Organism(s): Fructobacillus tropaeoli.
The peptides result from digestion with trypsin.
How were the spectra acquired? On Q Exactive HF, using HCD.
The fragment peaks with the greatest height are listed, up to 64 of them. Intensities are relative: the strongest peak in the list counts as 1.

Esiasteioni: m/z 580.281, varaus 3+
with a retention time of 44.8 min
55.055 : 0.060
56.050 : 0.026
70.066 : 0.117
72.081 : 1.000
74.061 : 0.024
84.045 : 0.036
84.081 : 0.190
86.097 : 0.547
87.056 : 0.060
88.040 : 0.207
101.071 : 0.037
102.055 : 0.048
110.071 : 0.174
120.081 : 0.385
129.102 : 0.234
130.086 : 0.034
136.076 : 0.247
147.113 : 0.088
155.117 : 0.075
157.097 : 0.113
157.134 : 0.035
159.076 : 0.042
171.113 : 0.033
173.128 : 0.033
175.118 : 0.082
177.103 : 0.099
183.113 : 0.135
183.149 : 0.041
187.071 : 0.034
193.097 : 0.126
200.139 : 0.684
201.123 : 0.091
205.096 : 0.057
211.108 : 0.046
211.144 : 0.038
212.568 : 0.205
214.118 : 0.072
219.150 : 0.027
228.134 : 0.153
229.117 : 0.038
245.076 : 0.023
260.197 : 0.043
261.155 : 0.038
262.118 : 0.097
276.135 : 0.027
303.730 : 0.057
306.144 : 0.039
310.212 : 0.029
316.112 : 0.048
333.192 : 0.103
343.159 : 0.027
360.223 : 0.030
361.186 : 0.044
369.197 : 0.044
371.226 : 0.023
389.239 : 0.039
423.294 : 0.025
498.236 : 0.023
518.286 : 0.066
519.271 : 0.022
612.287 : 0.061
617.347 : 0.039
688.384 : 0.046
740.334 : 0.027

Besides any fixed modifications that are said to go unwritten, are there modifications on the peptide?
Modifications to report: none.

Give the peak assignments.
175.118 y1 | 369.197 y3 | 498.236 y4 | 612.287 y5 | 740.334 y6 | 157.097 b2 | 214.118 b3 | 361.186 b4 | 129.102 a2 | 333.192 a4 | 262.118 int GGF | 276.135 int GFA | 306.144 int TGF | 72.081 imm. V | 74.061 imm. T | 84.045 imm. E-H2O | 87.056 imm. N | 101.071 imm. Q | 102.055 imm. E | 110.071 imm. H | 120.081 imm. F | 136.076 imm. Y

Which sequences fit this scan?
{"VGGFVTGFAYQNEGHR": 0.99}
Another precursor seems to contribute: NLDEAVEELK, charge 2, m/z 580.30; its peaks: 147.113 y1 | 228.134 b2 | 260.197 y2 | 343.159 b3 | 389.239 y3 | 617.347 y5 | 688.384 y6